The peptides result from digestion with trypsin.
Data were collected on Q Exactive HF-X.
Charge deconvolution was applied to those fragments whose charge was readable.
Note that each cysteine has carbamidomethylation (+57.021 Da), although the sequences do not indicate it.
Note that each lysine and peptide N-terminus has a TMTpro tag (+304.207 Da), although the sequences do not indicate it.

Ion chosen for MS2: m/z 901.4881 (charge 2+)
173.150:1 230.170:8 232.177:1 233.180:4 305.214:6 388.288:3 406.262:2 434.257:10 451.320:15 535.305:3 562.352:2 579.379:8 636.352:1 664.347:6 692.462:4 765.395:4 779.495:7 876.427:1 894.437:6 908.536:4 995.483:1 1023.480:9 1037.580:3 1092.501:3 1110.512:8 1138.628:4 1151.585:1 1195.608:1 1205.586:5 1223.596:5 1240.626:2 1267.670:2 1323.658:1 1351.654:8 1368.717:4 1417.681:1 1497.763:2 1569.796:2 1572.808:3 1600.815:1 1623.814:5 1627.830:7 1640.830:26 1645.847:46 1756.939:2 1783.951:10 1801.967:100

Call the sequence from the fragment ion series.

The precursor sits at m/z 901.4881 with charge 2+, so the neutral mass is 1800.962 Da.

y series, read from the C-terminus, starting from water plus a proton (19.018):
y1 451.320: +432.302 = K(+304.21)
y2 579.379: +128.059 = Q
y3 692.462: +113.083 = L/I
y4 779.495: +87.033 = S
y5 908.536: +129.041 = E
y6 1037.580: +129.044 = E
y7 1138.628: +101.048 = T
y8 1267.670: +129.042 = E
y9 1368.717: +101.047 = T
Gap from the last y ion to MH+: 433.25 = E with the terminal +304.21

b series, N-terminal residue first, counted from a proton (1.007):
b1 434.257: +433.250 = E with the terminal +304.21
b2 535.305: +101.048 = T
b3 664.347: +129.042 = E
b4 765.395: +101.048 = T
b5 894.437: +129.042 = E
b6 1023.480: +129.043 = E
b7 1110.512: +87.032 = S
b8 1223.596: +113.084 = L/I
b9 1351.654: +128.058 = Q
MH+ less water exceeds the last b ion by 432.30, corresponding to K(+304.21)

The peptide that matches is ETETEESLQK, with a calculated mass of 1800.960 Da. Note that the steps do not separate L from I.

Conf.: very strong
Ion assignments:
  305.21 tag ion
  406.26 a1
  434.26 b1
  451.32 y1
  535.31 b2
  562.35 y2-NH3
  579.38 y2
  636.35 a3
  664.35 b3
  692.46 y3
  765.40 b4
  779.50 y4
  876.43 b5-H2O
  894.44 b5
  908.54 y5
  995.48 a6
  1023.48 b6
  1037.58 y6
  1092.50 b7-H2O
  1110.51 b7
  1138.63 y7
  1195.61 a8
  1205.59 b8-H2O
  1223.60 b8
  1267.67 y8
  1323.66 a9
  1351.65 b9
  1368.72 y9
  1801.97 precursor